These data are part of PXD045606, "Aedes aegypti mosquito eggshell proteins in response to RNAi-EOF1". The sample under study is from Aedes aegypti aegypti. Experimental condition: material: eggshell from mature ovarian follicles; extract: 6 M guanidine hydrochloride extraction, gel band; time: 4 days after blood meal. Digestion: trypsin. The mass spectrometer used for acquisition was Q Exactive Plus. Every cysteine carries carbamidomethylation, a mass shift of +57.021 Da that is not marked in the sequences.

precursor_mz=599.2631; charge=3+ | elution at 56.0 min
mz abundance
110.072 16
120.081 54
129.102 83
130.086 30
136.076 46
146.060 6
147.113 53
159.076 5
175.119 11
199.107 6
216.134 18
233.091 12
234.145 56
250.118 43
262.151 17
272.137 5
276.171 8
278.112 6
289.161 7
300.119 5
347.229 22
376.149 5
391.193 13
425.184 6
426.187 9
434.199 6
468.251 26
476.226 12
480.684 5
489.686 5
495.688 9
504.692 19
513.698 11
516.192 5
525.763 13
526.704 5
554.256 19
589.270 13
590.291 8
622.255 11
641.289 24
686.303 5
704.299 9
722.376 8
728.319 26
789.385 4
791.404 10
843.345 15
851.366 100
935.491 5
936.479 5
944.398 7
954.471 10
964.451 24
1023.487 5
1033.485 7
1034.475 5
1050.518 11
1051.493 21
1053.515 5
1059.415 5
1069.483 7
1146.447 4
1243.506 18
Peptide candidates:
* NYFKPSDTDSSYESR (very high)
Elemental formula: C77H110N20O30
Monoisotopic mass: 1794.7697 Da
Mass error: -1.2 ppm
Bond coverage: 13 of 14
Neutral mass: 1794.767 Da
Explained peaks: [(120.081, "immonium F"), (136.076, "immonium Y"), (175.119, "y(1)"), (250.118, "a(2)"), (262.151, "y(2)"), (278.112, "b(2)"), (300.119, "int(PSD)"), (391.193, "y(3)"), (425.184, "b(3)"), (516.192, "int(PSDTD)"), (554.256, "y(4)"), (622.255, "y(11)^2"), (641.289, "y(5)"), (686.303, "y(12)^2"), (728.319, "y(6)"), (843.345, "y(7)"), (944.398, "y(8)"), (1059.415, "y(9)"), (1146.447, "y(10)"), (1243.506, "y(11)")]